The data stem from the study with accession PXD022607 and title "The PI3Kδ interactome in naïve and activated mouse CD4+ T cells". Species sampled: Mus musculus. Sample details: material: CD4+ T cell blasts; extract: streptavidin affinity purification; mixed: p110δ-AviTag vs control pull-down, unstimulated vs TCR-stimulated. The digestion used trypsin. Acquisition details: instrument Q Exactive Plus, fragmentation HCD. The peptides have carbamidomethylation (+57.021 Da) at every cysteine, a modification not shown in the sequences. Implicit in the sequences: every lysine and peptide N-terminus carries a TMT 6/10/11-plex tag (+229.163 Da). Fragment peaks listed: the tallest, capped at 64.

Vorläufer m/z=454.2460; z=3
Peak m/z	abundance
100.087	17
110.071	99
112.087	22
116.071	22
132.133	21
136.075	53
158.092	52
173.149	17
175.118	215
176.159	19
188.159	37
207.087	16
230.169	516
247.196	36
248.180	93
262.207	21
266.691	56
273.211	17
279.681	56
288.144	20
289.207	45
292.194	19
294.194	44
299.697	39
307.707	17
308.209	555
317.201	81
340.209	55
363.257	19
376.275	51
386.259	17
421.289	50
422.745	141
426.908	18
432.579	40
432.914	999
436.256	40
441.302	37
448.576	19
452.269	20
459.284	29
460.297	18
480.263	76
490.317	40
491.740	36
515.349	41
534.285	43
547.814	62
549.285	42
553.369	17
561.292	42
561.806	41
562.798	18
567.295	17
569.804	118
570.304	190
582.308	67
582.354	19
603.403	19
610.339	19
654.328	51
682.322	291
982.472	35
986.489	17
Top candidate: SYSDM[+15.9949]KR [99%]
Modified residues: oxidation on M5
Theoretical neutral mass: 1359.7222 Da
Mass error: -4.4 ppm
Bond coverage: 6 of 6
Measured neutral mass: 1359.716 Da
Stretches of unproven order: none
Assignments:
  112.087 immonium R-NH3
  136.075 immonium Y
  158.092 y1-NH3
  175.118 y1
  230.169 tag ion
  266.691 y2 2+
  289.207 a1
  308.209 y3-CH4SO 2+
  317.201 b1
  340.209 y3 2+
  432.914 parent-CH4SO 3+
  452.269 a2
  480.263 b2
  515.349 y2-NH3
  549.285 b3-H2O
  567.295 b3
  654.328 a4
  682.322 b4